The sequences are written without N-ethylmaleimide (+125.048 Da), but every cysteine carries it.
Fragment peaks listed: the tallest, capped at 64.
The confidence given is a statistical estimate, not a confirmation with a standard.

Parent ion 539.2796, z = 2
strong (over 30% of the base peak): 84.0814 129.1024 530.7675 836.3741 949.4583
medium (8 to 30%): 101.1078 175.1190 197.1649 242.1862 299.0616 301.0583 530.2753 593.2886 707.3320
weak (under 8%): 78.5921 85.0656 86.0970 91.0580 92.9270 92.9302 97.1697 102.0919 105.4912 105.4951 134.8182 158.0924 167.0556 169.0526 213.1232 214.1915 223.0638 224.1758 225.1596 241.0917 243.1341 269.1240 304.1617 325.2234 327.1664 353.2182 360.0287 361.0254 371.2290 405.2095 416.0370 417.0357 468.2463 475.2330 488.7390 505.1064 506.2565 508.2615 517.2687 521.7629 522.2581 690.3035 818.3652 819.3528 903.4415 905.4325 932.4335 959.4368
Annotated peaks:
- y1 +R, 175.1190
- y2 +E, 304.1617
- y3 +T, 405.2095
- y4 +T, 506.2565
- y5 +S, 593.2886
- y6 +N, 707.3320
- y7 +E, 836.3741
- y8 +L, 949.4583
- y8^2+, 475.2330
- b2 +KL, 242.1862
- b3 +E, 371.2290
- b8, 903.4415
- y1-17, 158.0924
- y6-17, 690.3035
- y7-18, 818.3652
- y7-17, 819.3528
- y8-17, 932.4335
- b2-18, 224.1758
- b2-17, 225.1596
- b3-18, 353.2182
- b4-17, 468.2463
- a1, 101.1078
- a2, 214.1915
- p-18^2+, 530.2753
- p-17^2+, 530.7675
- internal-LE, 243.1341
- immonium K-17, 84.0814
- immonium L/I, 86.0970
Candidate sequences: {"KLENSTTER": "99%"}
Elemental formula: C43H76N14O18 | Mass error: -1.4 ppm | Bonds covered: 8 of 8 | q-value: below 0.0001 | Precursor neutral mass: 1076.545 Da | Residues whose order the peaks leave open: none

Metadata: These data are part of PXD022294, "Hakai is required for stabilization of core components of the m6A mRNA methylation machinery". Species sampled: Drosophila melanogaster. Digestion enzyme: trypsin. Instrument: Q Exactive Plus; fragmentation: HCD.